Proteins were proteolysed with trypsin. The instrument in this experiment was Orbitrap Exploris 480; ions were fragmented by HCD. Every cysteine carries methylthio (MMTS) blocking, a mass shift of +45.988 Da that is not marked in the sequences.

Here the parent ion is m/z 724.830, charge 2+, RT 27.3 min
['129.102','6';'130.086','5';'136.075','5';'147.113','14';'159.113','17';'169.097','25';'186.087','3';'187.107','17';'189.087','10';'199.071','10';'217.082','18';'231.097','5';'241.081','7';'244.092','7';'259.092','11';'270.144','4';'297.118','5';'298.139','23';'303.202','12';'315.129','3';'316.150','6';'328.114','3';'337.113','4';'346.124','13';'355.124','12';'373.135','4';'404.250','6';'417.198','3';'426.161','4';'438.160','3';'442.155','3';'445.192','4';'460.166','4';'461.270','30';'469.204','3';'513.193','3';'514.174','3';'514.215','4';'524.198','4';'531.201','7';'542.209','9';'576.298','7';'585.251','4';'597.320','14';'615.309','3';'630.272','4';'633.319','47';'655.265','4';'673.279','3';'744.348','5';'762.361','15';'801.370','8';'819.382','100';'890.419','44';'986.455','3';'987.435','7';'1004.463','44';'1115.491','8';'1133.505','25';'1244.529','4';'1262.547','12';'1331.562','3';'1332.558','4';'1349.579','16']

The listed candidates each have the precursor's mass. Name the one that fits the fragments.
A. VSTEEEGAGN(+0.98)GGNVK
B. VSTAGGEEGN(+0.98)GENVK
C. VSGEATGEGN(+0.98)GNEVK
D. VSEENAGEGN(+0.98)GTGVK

(D)
Per candidate, the matched b and y ions number 5 for A, 4 for B, 4 for C and 17 for D.

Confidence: 0.99
Peak assignments: 147.113 [y1], 303.202 [y3], 404.250 [y4], 461.270 [y5], 576.298 [y6], 633.319 [y7], 762.361 [y8], 819.382 [y9], 890.419 [y10], 1004.463 [y11], 1133.505 [y12], 1262.547 [y13], 1349.579 [y14], 187.107 [b2], 316.150 [b3], 445.192 [b4], 630.272 [b6], 129.102 [y1-H2O], 130.086 [y1-NH3], 615.309 [y7-H2O], 744.348 [y8-H2O], 801.370 [y9-H2O], 986.455 [y11-H2O], 987.435 [y11-NH3], 1115.491 [y12-H2O], 1244.529 [y13-H2O], 1331.562 [y14-H2O], 1332.558 [y14-NH3], 169.097 [b2-H2O], 298.139 [b3-H2O], 542.209 [b5-NH3], 159.113 [a2], 417.198 [a4], 186.087 [internal NA], 189.087 [internal SE-CO], 199.071 [internal SE-H2O], 217.082 [internal SE], 231.097 [internal EE-CO], 241.081 [internal EE-H2O], 244.092 [internal EN], 259.092 [internal EE], 297.118 [internal ENA-H2O], 315.129 [internal ENA], 328.114 [internal SEE-H2O], 346.124 [internal SEE], 355.124 [internal EEN-H2O], 373.135 [internal EEN], 460.166 [internal SEEN]